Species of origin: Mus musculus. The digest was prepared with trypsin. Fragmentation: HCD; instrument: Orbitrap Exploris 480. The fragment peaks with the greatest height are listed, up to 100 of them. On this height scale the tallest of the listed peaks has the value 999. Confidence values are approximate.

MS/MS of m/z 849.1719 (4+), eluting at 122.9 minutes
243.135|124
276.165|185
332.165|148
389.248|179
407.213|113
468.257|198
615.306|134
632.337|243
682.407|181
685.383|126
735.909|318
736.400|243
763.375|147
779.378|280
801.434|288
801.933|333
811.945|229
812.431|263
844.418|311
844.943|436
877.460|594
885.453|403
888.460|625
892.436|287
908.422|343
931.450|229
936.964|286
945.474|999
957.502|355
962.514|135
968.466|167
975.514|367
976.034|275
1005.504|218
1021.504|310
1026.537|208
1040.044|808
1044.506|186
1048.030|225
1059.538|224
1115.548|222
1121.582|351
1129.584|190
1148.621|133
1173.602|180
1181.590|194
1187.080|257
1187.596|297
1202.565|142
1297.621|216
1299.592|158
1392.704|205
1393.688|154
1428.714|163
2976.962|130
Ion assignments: 276.17 y2 | 389.25 y3 | 468.26 b4 | 615.31 y5-NH3 | 632.34 y5 | 779.38 y6 | 811.95 b13++ | 844.42 y7-CH4SO | 877.46 b14++ | 908.42 y7 | 957.50 y8-CH4SO | 975.51 b16++ | 1021.50 y8 | 1040.04 b17++ | 1121.58 b18++ | 1187.08 b19++
Candidate: VRPDTIIQVWREEMPVEYMLEM(ox)QDITR (80%); VRPDTIIQVWREEMPVEYM(ox)LEMQDITR (5%)
Same sequence; the site is what is uncertain.
Protein: Beta-hexosaminidase subunit alpha (Hexa, P29416)
Protein positions: 382-408
Observed mass: 3392.658 Da